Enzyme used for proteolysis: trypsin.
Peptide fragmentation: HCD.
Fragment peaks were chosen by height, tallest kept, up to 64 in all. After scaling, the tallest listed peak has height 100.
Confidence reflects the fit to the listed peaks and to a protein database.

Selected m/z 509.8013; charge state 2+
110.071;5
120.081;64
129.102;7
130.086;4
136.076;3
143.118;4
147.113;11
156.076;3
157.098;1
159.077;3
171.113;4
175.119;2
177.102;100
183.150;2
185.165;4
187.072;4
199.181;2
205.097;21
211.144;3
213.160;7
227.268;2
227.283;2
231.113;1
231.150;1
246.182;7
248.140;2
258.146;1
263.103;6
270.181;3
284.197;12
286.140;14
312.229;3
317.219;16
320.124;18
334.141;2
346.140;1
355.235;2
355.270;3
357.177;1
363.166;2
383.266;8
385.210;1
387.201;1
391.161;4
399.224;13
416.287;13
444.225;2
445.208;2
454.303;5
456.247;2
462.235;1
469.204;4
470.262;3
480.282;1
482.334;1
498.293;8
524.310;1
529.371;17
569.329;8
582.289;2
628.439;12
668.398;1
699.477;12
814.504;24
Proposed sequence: GFDAVLVAVK
Posterior probability: 0.99
Other candidates: none found
Precursor error: +2.1 ppm
Backbone bonds with an ion: 8 of 9
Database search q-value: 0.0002
Termini: one end was not made by the enzyme
Residues whose order the peaks leave open: G1-F2
Explained peaks:
- 177.102: a2
- 120.081: imm. F
- 814.504: y8
- 205.097: b2
- 320.124: b3
- 529.371: y5
- 317.219: y3
- 286.140: int. DAV
- 399.224: int. DAVL
- 416.287: y4
- 628.439: y6
- 284.197: int. AVL
- 699.477: y7
- 147.113: y1
- 383.266: int. AVLV
- 213.160: int. VL
- 129.102: y1-H2O
- 246.182: y2
- 263.103: int. FD
- 143.118: int. AV-CO
- 130.086: y1-NH3
- 391.161: b4
- 171.113: int. AV
- 187.072: int. DA
- 185.165: int. VL-CO
- 312.229: int. VLV
- 270.181: int. VAV
- 159.077: int. DA-CO
- 334.141: int. FDA
- 363.166: a4